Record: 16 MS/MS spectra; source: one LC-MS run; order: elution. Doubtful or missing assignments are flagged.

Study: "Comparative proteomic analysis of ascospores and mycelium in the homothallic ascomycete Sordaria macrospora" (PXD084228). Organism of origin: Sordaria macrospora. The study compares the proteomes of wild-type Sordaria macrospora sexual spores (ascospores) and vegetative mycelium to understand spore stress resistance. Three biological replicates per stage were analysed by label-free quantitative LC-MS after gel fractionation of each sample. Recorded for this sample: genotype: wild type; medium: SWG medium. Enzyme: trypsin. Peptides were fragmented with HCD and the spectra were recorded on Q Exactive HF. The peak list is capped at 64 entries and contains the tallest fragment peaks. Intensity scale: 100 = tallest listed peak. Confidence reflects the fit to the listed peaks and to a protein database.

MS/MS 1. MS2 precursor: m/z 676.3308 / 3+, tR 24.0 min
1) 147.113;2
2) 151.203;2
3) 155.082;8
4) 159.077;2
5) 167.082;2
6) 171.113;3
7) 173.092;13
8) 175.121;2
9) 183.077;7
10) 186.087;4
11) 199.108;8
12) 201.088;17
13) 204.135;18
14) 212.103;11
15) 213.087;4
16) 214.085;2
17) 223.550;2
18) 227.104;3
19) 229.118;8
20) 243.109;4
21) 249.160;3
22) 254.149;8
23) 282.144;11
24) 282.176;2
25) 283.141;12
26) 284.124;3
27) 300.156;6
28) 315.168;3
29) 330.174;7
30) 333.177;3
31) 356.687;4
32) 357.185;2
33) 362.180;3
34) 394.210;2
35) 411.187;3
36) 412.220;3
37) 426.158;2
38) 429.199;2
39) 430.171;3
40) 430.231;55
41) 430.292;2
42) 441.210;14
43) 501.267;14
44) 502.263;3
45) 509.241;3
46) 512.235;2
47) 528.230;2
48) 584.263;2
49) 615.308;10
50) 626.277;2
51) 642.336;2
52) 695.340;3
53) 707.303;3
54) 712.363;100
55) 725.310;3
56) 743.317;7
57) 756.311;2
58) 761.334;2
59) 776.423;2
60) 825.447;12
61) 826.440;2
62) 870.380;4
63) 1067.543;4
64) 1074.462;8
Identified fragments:
ion	m/z
y1 +K	147.113
y2 +G	204.135
y3 +E	333.177
y4 +P	430.231
y5 +A	501.267
y6 +N	615.308
y7 +P	712.363
y7^2	356.687
y8 +I	825.447
y11 +GGQ	1067.543
b2 +EA	201.088
b3 +V	300.156
b4 +E	429.199
b8	761.334
y3-H2O	315.168
y4-H2O	412.220
y7-NH3	695.340
b2-H2O	183.077
b3-H2O	282.144
b4-H2O	411.187
b5-H2O	512.235
b8-H2O	743.317
a2	173.092
int(TG)	159.077
int(AV)	171.113
int(GQ)	186.087
int(PT)	199.108
int(PN)	212.103
int(PE)	227.104
int(VE)	229.118
int(GGQ)	243.109
int(PNA)	283.141
int(PEG)	284.124
int(PTGGQ)	441.210
Matches:
1. EAVETGSSPTGGQIPNAPEGK with an M+1 precursor, 99%
Matched intensity: 80%
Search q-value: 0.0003
Neutral mass: 2025.971 Da (M+1 peak)

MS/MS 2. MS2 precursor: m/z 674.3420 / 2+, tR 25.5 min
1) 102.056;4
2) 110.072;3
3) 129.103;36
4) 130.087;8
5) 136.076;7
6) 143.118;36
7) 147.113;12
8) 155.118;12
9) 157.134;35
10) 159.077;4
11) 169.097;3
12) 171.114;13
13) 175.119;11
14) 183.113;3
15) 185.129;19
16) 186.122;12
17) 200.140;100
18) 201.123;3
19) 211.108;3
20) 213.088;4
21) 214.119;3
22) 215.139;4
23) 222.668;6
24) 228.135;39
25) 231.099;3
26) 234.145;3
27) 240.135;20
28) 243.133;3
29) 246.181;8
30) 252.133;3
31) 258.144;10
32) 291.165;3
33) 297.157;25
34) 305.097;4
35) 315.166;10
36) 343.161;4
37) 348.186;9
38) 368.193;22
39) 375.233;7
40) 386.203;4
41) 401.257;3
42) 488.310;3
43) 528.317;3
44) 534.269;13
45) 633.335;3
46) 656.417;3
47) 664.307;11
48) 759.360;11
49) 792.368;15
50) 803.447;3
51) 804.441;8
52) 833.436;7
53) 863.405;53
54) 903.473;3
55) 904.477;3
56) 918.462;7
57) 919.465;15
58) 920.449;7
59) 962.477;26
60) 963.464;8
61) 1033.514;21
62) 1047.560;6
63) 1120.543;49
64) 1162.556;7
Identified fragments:
ion	m/z
y1 +R	175.119
y3 +SL	375.233
y5 +C(cam)E	664.307
y6 +Q	792.368
y7 +A	863.405
y8 +V	962.477
y9 +A	1033.514
y10 +S	1120.543
b2 +(cam)-GL	228.135
b3 +S	315.166
b4 +A	386.203
b3-H2O	297.157
b4-H2O	368.193
a2	200.140
int(AV-CO)	143.118
int(SA)	159.077
int(AV)	171.114
int(LS-H2O)	183.113
int(LS)	201.123
int(SAV-H2O)	240.135
int(SAV)	258.144
imm(E)	102.056
Matches:
1. (cam)-GLSAVAQC(cam)ESLR, 55%
2. other, 45%
Neutral mass: 1346.669 Da

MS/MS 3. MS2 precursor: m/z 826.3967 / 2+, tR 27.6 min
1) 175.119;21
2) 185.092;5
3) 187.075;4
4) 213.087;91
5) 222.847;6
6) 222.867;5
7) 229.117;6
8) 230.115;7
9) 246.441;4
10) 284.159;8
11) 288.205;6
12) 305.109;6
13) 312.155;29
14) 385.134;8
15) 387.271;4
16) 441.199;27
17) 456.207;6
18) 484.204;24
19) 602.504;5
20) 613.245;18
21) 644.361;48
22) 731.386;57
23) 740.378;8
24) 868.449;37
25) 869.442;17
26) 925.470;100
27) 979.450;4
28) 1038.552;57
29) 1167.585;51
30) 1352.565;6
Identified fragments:
ion	m/z
y1 +R	175.119
y2 +I	288.205
y3 +V	387.271
y5 +PC(cam)	644.361
y6 +S	731.386
y7 +H	868.449
y8 +G	925.470
y9 +L	1038.552
y10 +E	1167.585
b4	385.134
b5 +V	484.204
b6 +E	613.245
a5	456.207
int(SP)	185.092
int(DP)	213.087
int(VE)	229.117
int(PDV)	312.155
int(PDVE)	441.199
Matches:
1. GDPDVELGHSPC(cam)VIR with an M+1 precursor, 99%
Matched intensity: 88%
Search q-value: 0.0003
Neutral mass: 1650.779 Da (M+1 peak)

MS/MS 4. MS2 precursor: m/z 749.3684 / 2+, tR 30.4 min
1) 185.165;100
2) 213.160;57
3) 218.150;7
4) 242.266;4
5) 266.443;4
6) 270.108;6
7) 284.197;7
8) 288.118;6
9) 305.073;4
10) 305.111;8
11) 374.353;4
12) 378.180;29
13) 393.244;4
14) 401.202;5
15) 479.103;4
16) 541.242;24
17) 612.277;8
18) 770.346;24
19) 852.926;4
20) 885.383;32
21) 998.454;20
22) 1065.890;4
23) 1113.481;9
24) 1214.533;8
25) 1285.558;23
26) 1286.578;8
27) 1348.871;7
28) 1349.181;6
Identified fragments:
ion	m/z
y2 +AK	218.150
y3 +C(cam)	378.180
y4 +Y	541.242
y5 +A	612.277
y7 +GT	770.346
y8 +N(deam)	885.383
y9 +L	998.454
y10 +D	1113.481
y11 +T	1214.533
y12 +A	1285.558
b2 +VI	213.160
b3 +A	284.197
a2	185.165
int(ATD-H2O)	270.108
int(ATD)	288.118
int(IATD)	401.202
Matches:
1. VIATDLN(deam)GTAYC(cam)AK, 99%
Matched intensity: 86%
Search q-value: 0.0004
Neutral mass: 1496.722 Da

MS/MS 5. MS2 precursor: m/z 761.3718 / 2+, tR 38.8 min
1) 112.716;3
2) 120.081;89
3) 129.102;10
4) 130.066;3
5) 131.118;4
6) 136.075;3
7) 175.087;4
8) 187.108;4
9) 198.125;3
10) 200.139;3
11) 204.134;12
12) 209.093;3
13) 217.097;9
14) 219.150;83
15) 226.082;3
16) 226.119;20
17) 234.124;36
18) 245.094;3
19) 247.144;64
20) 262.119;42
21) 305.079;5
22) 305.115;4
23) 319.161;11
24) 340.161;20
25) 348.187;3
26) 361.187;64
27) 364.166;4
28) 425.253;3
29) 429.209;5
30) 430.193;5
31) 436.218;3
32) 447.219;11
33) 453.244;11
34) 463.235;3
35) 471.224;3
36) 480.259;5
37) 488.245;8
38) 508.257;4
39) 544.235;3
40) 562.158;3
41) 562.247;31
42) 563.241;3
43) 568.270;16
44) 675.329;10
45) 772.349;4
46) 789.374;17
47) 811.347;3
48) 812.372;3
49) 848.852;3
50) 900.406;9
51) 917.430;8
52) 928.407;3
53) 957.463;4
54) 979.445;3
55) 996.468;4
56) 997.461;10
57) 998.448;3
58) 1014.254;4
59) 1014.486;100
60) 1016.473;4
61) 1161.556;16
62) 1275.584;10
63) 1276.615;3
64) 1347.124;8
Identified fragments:
ion	m/z
y1 +K(cam)	204.134
y2 +D	319.161
y3 +Q	447.219
y4 +D	562.247
y5 +I	675.329
y6 +N	789.374
y7 +Q	917.430
y8 +P	1014.486
y9 +F	1161.556
y10 +N	1275.584
b2 +VF	247.144
b3 +N	361.187
b4 +F	508.257
y1-NH3	187.108
y3-H2O	429.209
y3-NH3	430.193
y4-H2O	544.235
y6-NH3	772.349
y7-NH3	900.406
y8-H2O	996.468
y8-NH3	997.461
a2	219.150
a4	480.259
int(PQ-CO)	198.125
int(PQ)	226.119
int(FN-CO)	234.124
int(FN)	262.119
int(PQN)	340.161
int(PQNI)	453.244
int(PQNID)	568.270
imm(F)	120.081
Matches:
1. VFNFPQNIDQDK(cam), 50%
2. VFNFPQNIDQD(cam)K, 25%
3. other, 25%
Neutral mass: 1520.729 Da

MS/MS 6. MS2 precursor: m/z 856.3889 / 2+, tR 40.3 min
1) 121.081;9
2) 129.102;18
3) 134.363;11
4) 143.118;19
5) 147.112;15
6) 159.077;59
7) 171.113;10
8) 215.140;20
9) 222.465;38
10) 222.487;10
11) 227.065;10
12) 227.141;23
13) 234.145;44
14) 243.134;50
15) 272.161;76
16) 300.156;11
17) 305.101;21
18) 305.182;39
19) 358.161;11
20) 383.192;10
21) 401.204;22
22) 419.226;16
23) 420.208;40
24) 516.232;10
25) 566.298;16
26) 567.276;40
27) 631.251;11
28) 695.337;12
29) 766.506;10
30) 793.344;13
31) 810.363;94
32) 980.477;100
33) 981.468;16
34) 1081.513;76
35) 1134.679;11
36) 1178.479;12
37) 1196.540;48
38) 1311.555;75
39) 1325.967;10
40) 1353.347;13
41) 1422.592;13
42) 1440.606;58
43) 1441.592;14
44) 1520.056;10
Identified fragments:
ion	m/z
y1 +K	147.112
y2 +S	234.145
y3 +A	305.182
y4 +N	419.226
y5 +F	566.298
y6 +E	695.337
y7 +N(deam)	810.363
y9 +GI	980.477
y10 +T	1081.513
y11 +D	1196.540
y12 +D	1311.555
y13 +E	1440.606
b2 +TG	159.077
b3 +L	272.161
b4 +E	401.204
b5 +D	516.232
b6 +D	631.251
y1-H2O	129.102
y7-NH3	793.344
y13-H2O	1422.592
b4-H2O	383.192
int(GL-CO)	143.118
int(GL)	171.113
int(LE-CO)	215.140
int(LE)	243.134
int(GLE)	300.156
int(LED)	358.161
Matches:
1. TGLEDDTGIN(deam)EFNASK, 85%
2. TGLEDDTGINEFN(deam)ASK, 15%
Matched intensity: 76%
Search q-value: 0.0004
Neutral mass: 1710.763 Da

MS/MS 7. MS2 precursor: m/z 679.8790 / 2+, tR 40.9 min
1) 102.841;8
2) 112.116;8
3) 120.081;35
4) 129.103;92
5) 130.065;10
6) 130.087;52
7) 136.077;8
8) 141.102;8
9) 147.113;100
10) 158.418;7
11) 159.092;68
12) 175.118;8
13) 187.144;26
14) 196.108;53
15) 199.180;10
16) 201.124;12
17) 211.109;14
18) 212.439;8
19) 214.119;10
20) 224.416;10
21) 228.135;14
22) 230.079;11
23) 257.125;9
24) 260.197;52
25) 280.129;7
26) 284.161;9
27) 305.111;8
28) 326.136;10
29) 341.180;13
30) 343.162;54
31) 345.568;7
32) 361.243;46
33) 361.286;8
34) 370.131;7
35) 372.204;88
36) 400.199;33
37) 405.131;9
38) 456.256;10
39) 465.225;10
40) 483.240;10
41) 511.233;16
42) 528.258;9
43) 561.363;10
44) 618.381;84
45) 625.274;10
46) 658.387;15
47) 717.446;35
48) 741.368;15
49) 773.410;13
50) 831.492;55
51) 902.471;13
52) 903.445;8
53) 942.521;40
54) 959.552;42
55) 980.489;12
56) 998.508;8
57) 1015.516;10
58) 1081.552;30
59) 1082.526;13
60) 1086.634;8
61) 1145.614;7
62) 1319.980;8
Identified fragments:
ion	m/z
y1 +K	147.113
y2 +I	260.197
y3 +T	361.243
y5 +SL	561.363
y6 +G	618.381
y7 +V	717.446
y8 +N	831.492
y9 +Q	959.552
y10 +W	1145.614
b2 +(fo)-KG	214.119
b3 +W	400.199
b4 +Q	528.258
b6 +NV	741.368
b9 +GSL	998.508
y1-NH3	130.087
y9-NH3	942.521
b2-H2O	196.108
b4-NH3	511.233
b5-NH3	625.274
b9-H2O	980.489
b10-H2O	1081.552
b10-NH3	1082.526
a1	129.103
a3	372.204
int(SL)	201.124
imm(W)	159.092
Matches:
1. (fo)-KGWQNVGSLTIK, 90%
Matched intensity: 70%
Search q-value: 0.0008
Neutral mass: 1357.743 Da

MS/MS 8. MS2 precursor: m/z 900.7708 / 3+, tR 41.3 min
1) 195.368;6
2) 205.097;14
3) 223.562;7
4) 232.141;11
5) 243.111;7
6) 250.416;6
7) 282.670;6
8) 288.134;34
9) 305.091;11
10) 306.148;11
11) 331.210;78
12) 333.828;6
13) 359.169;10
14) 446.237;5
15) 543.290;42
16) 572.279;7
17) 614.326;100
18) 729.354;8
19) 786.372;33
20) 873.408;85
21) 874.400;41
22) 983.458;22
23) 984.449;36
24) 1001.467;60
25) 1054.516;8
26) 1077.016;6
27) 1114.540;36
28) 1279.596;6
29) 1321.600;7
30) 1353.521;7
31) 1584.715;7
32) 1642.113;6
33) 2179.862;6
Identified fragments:
ion	m/z
y2 +GR	232.141
y3 +V	331.210
y4 +D	446.237
y5 +P	543.290
y6 +A	614.326
y7 +D	729.354
y8 +G	786.372
y9 +S	873.408
y10 +Q	1001.467
b2 +GF	205.097
b3 +T	306.148
y10-H2O	983.458
y10-NH3	984.449
b3-H2O	288.134
b4-H2O	359.169
int(NQ)	243.111
Matches:
1. GFTAGLDIHAASSNNQLQSGDAPDVGR with an M+2 precursor, 90%
2. GFTAGLDIHAASSN(deam)NQLQSGDAPDVGR with an M+1 precursor, 5%
Matched intensity: 76%
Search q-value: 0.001
Neutral mass: 2699.291 Da (M+2 peak)

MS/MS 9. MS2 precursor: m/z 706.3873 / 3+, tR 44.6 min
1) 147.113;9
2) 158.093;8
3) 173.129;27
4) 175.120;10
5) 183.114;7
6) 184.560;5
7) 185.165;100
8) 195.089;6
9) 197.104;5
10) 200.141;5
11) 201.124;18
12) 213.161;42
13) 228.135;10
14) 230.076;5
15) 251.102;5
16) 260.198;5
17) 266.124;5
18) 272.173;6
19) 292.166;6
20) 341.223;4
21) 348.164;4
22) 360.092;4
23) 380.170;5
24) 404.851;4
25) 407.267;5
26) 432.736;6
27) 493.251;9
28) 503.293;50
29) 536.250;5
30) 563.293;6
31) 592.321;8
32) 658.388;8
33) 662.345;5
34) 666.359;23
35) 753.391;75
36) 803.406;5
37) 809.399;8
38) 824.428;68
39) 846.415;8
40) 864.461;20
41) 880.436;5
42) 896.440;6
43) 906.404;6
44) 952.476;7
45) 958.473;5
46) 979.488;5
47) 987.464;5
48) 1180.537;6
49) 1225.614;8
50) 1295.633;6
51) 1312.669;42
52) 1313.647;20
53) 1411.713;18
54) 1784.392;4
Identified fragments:
ion	m/z
y1 +K	147.113
y2 +L	260.198
y3 +F	407.267
y7	864.461
y7^2	432.736
y8 +D	979.488
y10 +FV	1225.614
y11 +S	1312.669
y12 +V	1411.713
y14^2 +GH	803.406
b2 +VI	213.161
y11-NH3	1295.633
a2	185.165
int(AGH)	266.124
int(NAGH)	380.170
Matches:
1. VILNAGHVSFVDGREDFLK with an M+1 precursor, 70%
2. VILN(deam)AGHVSFVDGREDFLK, 15%
Neutral mass: 2116.140 Da (M+1 peak)

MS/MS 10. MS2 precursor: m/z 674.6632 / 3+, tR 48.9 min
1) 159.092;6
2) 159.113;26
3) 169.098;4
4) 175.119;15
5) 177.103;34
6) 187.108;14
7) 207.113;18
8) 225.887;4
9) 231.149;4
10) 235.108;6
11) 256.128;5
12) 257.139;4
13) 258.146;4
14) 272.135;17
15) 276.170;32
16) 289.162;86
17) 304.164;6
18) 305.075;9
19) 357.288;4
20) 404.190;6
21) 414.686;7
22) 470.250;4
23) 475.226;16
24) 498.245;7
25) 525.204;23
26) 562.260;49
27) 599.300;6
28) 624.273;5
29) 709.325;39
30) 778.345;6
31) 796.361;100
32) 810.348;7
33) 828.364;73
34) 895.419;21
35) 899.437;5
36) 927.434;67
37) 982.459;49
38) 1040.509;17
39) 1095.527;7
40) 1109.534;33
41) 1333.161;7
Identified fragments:
ion	m/z
y1 +R	175.119
y2 +N	289.162
y3 +D	404.190
y4 +A	475.226
y5 +S	562.260
y6 +F	709.325
y7 +S	796.361
y8 +V	895.419
y9 +S	982.459
b2 +(cam)-FV	304.164
b4 +GH	498.245
b5 +T	599.300
b7 +ND	828.364
b7^2	414.686
b8 +V	927.434
b9 +L	1040.509
y2-NH3	272.135
y7-H2O	778.345
b7-H2O	810.348
b10-H2O	1109.534
a1	177.103
a2	276.170
a4	470.250
a8	899.437
int(SV-CO)	159.113
int(SV-H2O)	169.098
int(SV)	187.108
int(SF-CO)	207.113
int(SF)	235.108
Matches:
1. (cam)-FVGHTNDVLSVSFSADNR, 45%
2. FVGH(cam)TNDVLSVSFSADNR, 30%
3. other, 25%
Neutral mass: 2020.968 Da

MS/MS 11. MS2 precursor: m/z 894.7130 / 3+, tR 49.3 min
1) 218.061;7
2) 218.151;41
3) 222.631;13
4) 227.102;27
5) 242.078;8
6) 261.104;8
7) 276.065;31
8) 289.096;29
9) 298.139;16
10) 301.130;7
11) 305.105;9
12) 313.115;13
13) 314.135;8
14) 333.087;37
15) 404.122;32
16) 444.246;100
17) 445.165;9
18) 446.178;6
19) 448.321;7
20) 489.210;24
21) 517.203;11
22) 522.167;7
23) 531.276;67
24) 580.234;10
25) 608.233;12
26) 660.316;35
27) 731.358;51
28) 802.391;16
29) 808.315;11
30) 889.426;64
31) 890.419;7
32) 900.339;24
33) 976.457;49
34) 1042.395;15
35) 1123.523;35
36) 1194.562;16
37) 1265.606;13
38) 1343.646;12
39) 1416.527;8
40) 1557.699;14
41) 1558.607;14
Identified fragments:
ion	m/z
y2 +AK	218.151
y4 +PE	444.246
y4^2	222.631
y5 +S	531.276
y6 +E	660.316
y7 +A	731.358
y8 +A	802.391
y9 +S	889.426
y10 +S	976.457
y11 +F	1123.523
y12 +A	1194.562
y13 +A	1265.606
y15 +YE	1557.699
b3 +AGC(cam)	289.096
b4 +D	404.122
b5 +L	517.203
b11	1416.527
b13 +AA	1558.607
a3	261.104
a5	489.210
int(GC(cam))	218.061
int(PE)	227.102
int(C(cam)D)	276.065
int(PEA)	298.139
int(HY)	301.130
int(ESP)	314.135
int(GC(cam)D)	333.087
int(C(cam)FH)	445.165
Matches:
1. AGC(cam)DLYC(cam)FHYEAAFSSAAESPEAK with an M+1 precursor, 99%
Matched intensity: 85%
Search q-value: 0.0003
Neutral mass: 2681.117 Da (M+1 peak)

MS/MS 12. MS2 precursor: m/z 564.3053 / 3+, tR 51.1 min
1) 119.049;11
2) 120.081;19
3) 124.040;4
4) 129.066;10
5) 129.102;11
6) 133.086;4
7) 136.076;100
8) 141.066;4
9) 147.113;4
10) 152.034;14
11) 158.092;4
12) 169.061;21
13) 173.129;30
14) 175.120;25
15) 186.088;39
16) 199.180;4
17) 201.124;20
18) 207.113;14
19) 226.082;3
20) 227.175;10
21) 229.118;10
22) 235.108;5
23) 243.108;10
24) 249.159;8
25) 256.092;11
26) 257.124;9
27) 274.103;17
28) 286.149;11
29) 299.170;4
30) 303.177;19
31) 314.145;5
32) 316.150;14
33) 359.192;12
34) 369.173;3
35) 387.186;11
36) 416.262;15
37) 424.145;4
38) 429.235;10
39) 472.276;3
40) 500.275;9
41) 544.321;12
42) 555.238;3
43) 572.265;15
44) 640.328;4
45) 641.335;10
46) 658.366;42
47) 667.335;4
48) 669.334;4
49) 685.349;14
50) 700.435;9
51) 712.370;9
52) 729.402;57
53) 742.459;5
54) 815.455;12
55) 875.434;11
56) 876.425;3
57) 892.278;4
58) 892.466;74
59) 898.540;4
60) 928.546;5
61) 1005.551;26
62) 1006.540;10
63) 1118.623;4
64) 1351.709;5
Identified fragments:
ion	m/z
y1 +R	175.120
y2 +Q	303.177
y3 +I	416.262
y4 +Q	544.321
y5 +N	658.366
y6 +A	729.402
y7 +Y	892.466
y8 +I	1005.551
y9 +L	1118.623
b2 +GQ	186.088
b3 +A	257.124
b6 +SDI	572.265
b7 +L	685.349
y2-NH3	286.149
y5-NH3	641.335
y6-NH3	712.370
y7-NH3	875.434
b2-NH3	169.061
b6-NH3	555.238
b7-H2O	667.335
a2	158.092
int(IL-CO)	199.180
int(DI-CO)	201.124
int(YA-CO)	207.113
int(IL)	227.175
int(DI)	229.118
int(YA)	235.108
int(NQ)	243.108
int(ASD-H2O)	256.092
int(ASD)	274.103
int(ANQ)	314.145
int(SDI)	316.150
int(ASDI)	387.186
int(SDIL)	429.235
imm(Y)	136.076
Matches:
1. GQASDILIYANQIQR with an M+1 precursor, 99%
Matched intensity: 75%
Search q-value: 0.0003
Neutral mass: 1689.894 Da (M+1 peak)

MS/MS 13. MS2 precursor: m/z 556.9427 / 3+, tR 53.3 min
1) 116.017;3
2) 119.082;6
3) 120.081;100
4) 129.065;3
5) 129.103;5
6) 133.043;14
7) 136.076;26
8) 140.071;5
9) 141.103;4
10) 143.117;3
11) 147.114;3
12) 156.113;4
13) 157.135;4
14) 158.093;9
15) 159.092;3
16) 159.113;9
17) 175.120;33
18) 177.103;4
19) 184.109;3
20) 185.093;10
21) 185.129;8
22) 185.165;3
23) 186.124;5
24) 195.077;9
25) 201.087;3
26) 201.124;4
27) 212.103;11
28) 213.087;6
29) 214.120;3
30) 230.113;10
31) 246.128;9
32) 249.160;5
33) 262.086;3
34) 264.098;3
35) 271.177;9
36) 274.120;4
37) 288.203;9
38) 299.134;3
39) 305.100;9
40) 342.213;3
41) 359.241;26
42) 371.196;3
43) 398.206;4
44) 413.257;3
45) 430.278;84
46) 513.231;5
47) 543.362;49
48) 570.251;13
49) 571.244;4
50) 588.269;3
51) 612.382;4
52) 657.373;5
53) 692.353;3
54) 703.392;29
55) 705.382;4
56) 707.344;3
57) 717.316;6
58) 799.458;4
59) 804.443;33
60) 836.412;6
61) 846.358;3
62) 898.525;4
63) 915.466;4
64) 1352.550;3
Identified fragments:
ion	m/z
y1 +R	175.120
y2 +L	288.203
y3 +A	359.241
y4 +A	430.278
y5 +I	543.362
y6 +C(cam)	703.392
y7 +T	804.443
b2 +QT	230.113
b6	588.269
y1-NH3	158.093
y2-NH3	271.177
y3-NH3	342.213
y4-NH3	413.257
y8-H2O	915.466
b2-H2O	212.103
b2-NH3	213.087
b3-H2O	299.134
b4-H2O	398.206
b5-H2O	513.231
b6-H2O	570.251
b6-NH3	571.244
b7-H2O	717.316
b8-H2O	846.358
int(IA-CO)	157.135
int(IA)	185.129
int(TC(cam))	262.086
imm(F)	120.081
imm(C(cam))	133.043
Matches:
1. QTSVDGFETC(cam)IAALR with an M+1 precursor, 99%
Matched intensity: 72%
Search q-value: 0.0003
Neutral mass: 1667.806 Da (M+1 peak)

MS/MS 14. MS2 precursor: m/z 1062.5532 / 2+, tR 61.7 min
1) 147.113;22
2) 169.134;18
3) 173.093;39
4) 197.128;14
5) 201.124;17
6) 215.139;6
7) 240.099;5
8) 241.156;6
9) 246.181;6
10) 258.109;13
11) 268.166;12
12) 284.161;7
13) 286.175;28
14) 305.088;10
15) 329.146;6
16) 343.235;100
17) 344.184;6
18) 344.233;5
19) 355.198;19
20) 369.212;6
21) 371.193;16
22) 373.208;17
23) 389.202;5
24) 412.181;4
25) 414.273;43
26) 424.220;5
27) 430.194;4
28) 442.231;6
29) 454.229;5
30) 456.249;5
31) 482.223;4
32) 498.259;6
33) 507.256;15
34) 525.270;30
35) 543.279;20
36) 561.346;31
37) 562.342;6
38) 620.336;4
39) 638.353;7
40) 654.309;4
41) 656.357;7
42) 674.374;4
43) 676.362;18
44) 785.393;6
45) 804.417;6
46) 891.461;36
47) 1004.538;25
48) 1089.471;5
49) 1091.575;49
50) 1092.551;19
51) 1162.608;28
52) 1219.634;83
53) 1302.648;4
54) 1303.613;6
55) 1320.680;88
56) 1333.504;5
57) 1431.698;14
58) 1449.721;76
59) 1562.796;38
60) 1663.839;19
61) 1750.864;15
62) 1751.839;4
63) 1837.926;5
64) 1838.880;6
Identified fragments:
ion	m/z
y1 +K	147.113
y2 +V	246.181
y3 +P	343.235
y4 +A	414.273
y5 +F	561.346
y6 +D	676.362
y7 +Q	804.417
y8 +S	891.461
y9 +L	1004.538
y10 +S	1091.575
y11 +A	1162.608
y12 +G	1219.634
y13 +T	1320.680
y14 +E	1449.721
y15 +L	1562.796
y16 +T	1663.839
y17 +S	1750.864
y18 +S	1837.926
b2 +TA	173.093
b3 +L	286.175
b4 +S	373.208
b7 +STL	674.374
y13-H2O	1302.648
y14-H2O	1431.698
b3-H2O	268.166
b4-H2O	355.198
b5-H2O	442.231
b6-H2O	543.279
b7-H2O	656.357
b8-H2O	785.393
int(PV-CO)	169.134
int(PV)	197.128
int(LS)	201.124
int(TL)	215.139
int(TLE)	344.184
int(LSST)	389.202
Matches:
1. TALSSTLETGASLSQDFAPVK with an M+1 precursor, 99%
Matched intensity: 81%
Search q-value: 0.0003
Neutral mass: 2123.092 Da (M+1 peak)

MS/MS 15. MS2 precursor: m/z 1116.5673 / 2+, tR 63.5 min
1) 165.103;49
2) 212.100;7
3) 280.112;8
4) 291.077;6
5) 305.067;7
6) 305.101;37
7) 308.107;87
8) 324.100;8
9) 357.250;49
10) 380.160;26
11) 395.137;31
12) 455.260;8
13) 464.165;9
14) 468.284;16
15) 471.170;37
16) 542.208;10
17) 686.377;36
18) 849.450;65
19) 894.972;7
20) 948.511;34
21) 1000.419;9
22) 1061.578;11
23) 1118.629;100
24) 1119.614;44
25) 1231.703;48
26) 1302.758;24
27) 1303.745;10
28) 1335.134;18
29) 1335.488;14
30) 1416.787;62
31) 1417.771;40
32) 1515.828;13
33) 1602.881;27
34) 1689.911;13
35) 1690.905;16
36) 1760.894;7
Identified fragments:
ion	m/z
y3 +PLK	357.250
y6 +SNQ	686.377
y7 +Y	849.450
y8 +V	948.511
y10 +GL	1118.629
y11 +I	1231.703
y12 +A	1302.758
y13 +N	1416.787
y15 +SV	1602.881
y16 +S	1689.911
b2 +FC(cam)	308.107
b3 +Y	471.170
b4 +A	542.208
b9	1000.419
y4-NH3	468.284
a2	280.112
int(C(cam)Y)	324.100
int(C(cam)YA)	395.137
y16 iso1	1690.905
Matches:
1. FC(cam)YASSVNAIGLVYSNQPLK with an M+1 precursor, 99%
Matched intensity: 68%
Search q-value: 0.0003
Neutral mass: 2231.120 Da (M+1 peak)

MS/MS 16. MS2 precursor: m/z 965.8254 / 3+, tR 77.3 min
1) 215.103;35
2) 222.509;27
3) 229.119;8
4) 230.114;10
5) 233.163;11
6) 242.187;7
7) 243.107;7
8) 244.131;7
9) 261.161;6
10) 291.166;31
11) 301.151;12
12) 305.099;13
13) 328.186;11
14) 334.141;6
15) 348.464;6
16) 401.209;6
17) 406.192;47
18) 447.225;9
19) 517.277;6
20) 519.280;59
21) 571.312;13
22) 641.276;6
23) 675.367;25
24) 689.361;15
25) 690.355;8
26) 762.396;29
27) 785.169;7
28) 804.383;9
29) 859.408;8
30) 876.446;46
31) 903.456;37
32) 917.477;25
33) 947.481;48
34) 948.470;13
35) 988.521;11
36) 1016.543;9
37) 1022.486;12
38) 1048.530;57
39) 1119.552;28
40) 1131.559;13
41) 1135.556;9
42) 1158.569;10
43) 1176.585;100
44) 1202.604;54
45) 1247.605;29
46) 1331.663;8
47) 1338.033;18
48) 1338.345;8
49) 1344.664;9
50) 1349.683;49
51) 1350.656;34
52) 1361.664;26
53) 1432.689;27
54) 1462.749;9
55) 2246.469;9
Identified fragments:
ion	m/z
y3 +GSK	291.166
y4 +D	406.192
y5 +I	519.280
y7 +GV	675.367
y8 +S	762.396
y9 +N	876.446
y10 +A	947.481
y11 +T	1048.530
y12 +A	1119.552
y13 +G	1176.585
y14 +A	1247.605
y15 +N	1361.664
y16 +A	1432.689
b2 +DV	215.103
b3 +I	328.186
b5 +KD	571.312
b8 +FGQ	903.456
b9 +I	1016.543
b10 +D	1131.559
b11 +A	1202.604
b12 +F	1349.683
b13 +I	1462.749
y9-NH3	859.408
y13-H2O	1158.569
y15-NH3	1344.664
b12-H2O	1331.663
int(ID)	229.119
int(GAT)	230.114
int(FI-CO)	233.163
int(IK)	242.187
int(NAG)	243.107
int(KD)	244.131
int(FI)	261.161
int(AGAT)	301.151
int(DAF)	334.141
int(IDAF)	447.225
Matches:
1. DVIKDFGQIDAFIANAGATANSGVIDGSK with an M+1 precursor, 99%
Matched intensity: 79%
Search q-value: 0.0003
Neutral mass: 2894.454 Da (M+1 peak)